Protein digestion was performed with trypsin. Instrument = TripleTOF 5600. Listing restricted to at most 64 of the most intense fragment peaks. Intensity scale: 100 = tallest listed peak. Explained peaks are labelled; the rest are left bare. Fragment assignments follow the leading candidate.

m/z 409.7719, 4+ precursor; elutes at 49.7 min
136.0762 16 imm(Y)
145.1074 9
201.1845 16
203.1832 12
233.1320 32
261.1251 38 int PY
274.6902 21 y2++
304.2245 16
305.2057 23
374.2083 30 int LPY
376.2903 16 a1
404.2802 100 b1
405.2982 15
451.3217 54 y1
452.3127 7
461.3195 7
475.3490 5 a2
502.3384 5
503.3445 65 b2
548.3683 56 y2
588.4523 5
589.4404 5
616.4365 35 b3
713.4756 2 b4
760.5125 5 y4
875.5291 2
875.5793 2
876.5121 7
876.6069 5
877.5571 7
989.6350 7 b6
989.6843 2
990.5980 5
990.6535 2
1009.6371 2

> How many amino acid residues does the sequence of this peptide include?
Residue count: 9.

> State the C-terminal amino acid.
Lysine, i.e. K.

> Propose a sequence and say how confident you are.
[iTRAQ8plex]-VVLPYLVPK[iTRAQ8plex] (99%)